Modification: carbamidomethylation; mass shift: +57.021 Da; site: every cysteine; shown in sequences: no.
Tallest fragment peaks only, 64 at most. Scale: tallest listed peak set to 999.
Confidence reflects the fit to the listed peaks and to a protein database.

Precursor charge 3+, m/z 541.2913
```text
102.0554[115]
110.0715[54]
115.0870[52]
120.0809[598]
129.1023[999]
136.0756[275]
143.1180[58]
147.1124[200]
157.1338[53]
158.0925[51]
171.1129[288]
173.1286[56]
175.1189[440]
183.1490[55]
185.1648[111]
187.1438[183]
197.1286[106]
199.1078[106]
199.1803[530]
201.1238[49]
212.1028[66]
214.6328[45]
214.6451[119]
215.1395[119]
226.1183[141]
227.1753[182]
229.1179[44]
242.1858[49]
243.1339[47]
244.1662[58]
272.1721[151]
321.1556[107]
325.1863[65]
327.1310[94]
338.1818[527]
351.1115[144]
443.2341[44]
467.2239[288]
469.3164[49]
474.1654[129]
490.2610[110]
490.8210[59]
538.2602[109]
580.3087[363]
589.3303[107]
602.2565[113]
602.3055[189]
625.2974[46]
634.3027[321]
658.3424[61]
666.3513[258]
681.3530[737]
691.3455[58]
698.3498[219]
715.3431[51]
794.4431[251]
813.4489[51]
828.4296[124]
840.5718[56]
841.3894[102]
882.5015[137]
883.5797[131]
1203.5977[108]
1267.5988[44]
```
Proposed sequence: ILKPNDM[Oxidation]ITLEYR
Match probability: 99%
Modifications: oxidation on M7; Chemical formula: C72H120N18O22S; Calculated monoisotopic mass: 1620.8545 Da; Explained intensity: 56%; Bonds covered: 8 of 12
Ion assignments: 681.3530 y5 | 199.1803 a2 | 338.1818 y2 | 175.1189 y1 | 580.3087 y4 | 634.3027 y10(2+) | 467.2239 y3 | 136.0756 imm. Y | 666.3513 y11-CH4SO(2+) | 794.4431 y6 | 698.3498 y11(2+) | 602.3055 y10-CH4SO(2+) | 187.1438 internal IT-CO | 227.1753 b2 | 474.1654 internal PNDM[Oxidation] | 828.4296 b7 | 215.1395 internal IT | 102.0554 imm. E | 1203.5977 y10-CH4SO | 321.1556 y2-NH3 | 197.1286 internal IT-H2O | 327.1310 internal PND | 212.1028 internal PN | 158.0925 y1-NH3 | 242.1858 internal LK | 243.1339 internal LE | 625.2974 y10-H2O(2+) | 1267.5988 y10

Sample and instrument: Cleaved with trypsin. The mass spectrometer was Q Exactive HF.